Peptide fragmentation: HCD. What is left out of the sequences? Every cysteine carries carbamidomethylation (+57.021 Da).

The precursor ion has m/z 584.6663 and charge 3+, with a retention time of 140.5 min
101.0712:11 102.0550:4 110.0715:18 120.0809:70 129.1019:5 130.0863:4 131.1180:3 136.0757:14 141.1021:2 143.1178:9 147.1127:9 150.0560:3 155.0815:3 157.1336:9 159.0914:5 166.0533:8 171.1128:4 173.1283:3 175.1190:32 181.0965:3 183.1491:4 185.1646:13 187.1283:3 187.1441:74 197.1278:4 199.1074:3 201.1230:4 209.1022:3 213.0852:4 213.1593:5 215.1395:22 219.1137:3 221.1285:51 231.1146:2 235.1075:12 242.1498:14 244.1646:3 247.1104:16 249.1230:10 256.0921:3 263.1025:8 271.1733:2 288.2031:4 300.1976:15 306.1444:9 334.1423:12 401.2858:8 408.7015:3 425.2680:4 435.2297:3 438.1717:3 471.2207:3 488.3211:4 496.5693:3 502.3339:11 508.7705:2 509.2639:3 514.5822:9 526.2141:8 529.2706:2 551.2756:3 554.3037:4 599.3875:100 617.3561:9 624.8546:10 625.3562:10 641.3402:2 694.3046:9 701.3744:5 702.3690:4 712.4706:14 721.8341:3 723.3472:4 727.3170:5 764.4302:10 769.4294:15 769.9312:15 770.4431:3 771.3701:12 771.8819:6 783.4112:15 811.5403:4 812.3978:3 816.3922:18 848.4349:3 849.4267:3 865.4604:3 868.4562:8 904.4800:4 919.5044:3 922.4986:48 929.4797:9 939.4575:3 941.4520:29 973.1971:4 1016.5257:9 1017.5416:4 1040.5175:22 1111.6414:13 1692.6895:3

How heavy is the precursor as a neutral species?
1750.977 Da; that is (m/z − 1.00728) times 3.

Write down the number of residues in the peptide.
Residue count: 16.

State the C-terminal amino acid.
Arginine (R)

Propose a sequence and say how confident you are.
{"TLAFAHGNEVIPTIIR": 0.99}

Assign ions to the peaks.
102.0550 [imm E] | 110.0715 [imm H] | 120.0809 [imm F] | 171.1128 [internal PT-CO] | 175.1190 [y(1)] | 181.0965 [internal PT-H2O] | 185.1646 [internal VI-CO] | 187.1441 [a(2)] | 197.1278 [b(2)-H2O] | 199.1074 [internal PT] | 209.1022 [internal AH] | 213.1593 [internal VI] | 215.1395 [b(2)] | 219.1137 [internal AF] | 271.1733 [y(2)-NH3] | 288.2031 [y(2)] | 300.1976 [y(5)++] | 401.2858 [y(3)] | 438.1717 [internal HGNE] | 502.3339 [y(4)] | 599.3875 [y(5)] | 624.8546 [y(11)++] | 625.3562 [y(11)++ iso1] | 641.3402 [b(6)] | 712.4706 [y(6)] | 769.4294 [y(14)++] | 769.9312 [y(14)++ iso1] | 811.5403 [y(7)] | 812.3978 [b(8)] | 941.4520 [b(9)] | 1040.5175 [b(10)] | 1111.6414 [y(10)]

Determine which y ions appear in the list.
y1, y2, y3, y4, y5, y6, y7, y10, y11 and y14.